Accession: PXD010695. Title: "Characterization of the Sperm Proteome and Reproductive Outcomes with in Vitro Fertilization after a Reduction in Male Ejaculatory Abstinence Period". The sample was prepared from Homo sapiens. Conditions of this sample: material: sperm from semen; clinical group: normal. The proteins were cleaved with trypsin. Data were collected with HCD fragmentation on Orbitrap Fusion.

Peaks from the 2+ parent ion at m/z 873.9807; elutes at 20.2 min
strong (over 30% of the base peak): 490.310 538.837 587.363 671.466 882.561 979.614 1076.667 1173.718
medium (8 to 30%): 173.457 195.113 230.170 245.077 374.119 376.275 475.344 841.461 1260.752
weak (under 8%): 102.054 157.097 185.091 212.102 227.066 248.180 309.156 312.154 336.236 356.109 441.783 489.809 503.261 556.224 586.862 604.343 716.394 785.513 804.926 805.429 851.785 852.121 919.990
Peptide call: EDEISPPPPNPVVK(tmt) (secure)
Modified residues: a TMT 6/10/11-plex tag on K14
Chemical formula: C76[13C]4H128N17[15N]O25
Theoretical neutral mass: 1745.9403 Da
Explained intensity: 87%
Protein's organism: Homo sapiens
Order not shown by the fragments: E1-D2, P11-V12
What each peak is: 376.28 -> y1+; 475.34 -> y2+; 671.47 -> y4+; 785.51 -> y5+; 882.56 -> y6+; 979.61 -> y7+; 490.31 -> y7++; 1076.67 -> y8+; 538.84 -> y8++; 1173.72 -> y9+; 587.36 -> y9++; 1260.75 -> y10+; 245.08 -> b2+; 374.12 -> b3+; 227.07 -> b2-H2O+; 356.11 -> b3-H2O+; 556.22 -> b5-H2O+; 102.05 -> a1+; 157.10 -> int SP-CO; 185.09 -> int SP; 195.11 -> int PP; 212.10 -> int PN; 309.16 -> int PPN; 503.26 -> int PPPPN; 604.34 -> int PPNPVV; 230.17 -> whole tag